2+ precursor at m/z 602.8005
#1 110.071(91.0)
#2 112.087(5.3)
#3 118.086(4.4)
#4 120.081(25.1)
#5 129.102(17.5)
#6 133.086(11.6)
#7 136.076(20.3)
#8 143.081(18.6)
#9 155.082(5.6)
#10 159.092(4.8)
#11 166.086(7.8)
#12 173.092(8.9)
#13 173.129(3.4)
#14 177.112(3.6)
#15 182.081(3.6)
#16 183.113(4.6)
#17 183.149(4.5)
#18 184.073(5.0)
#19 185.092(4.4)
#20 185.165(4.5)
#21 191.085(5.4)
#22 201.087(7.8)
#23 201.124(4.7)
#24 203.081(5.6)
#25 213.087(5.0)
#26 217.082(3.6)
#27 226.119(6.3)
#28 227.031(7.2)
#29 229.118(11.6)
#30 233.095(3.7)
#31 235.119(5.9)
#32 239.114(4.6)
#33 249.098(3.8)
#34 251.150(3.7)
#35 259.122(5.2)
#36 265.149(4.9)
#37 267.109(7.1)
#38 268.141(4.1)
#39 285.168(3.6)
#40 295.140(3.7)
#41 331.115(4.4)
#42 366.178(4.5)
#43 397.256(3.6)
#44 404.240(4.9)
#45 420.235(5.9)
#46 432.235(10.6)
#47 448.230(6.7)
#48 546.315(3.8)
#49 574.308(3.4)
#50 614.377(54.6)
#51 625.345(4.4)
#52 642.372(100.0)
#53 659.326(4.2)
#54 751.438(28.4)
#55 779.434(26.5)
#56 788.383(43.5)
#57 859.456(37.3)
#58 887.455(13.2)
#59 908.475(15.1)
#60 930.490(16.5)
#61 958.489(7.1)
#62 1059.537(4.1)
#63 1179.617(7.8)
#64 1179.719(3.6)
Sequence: RQFPLHEMF
Confidence: 99%
Modifications: none
Elemental formula: C56H81N15O13S
Mass error: +0.5 ppm
Explained intensity: 50%
Protein match: Carabin (TBC1D10C, Q8IV04)
Annotated peaks:
  642.372 b(5)
  110.071 Imm-H
  614.377 a(5)
  751.438 a(6)
  779.434 b(6)
  120.081 Imm-F
  908.475 b(7)
  432.235 b(3)
  166.086 y(1)
  112.087 Imm-R-NH3
  265.149 b(4) 2+
  404.240 a(3)
  625.345 b(5)-NH3
  268.141 b(2)-NH3
  285.168 b(2)
Probable second peptide in the scan: RQYPWGVAEV/2 at m/z 602.81, with y(1) 118.086, b(3) 448.230, b(6) 788.383, b(7) 887.455, b(8) 958.489

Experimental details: The analysed material came from Homo sapiens. Digestion enzyme: none used. Instrument of acquisition: orbitrap.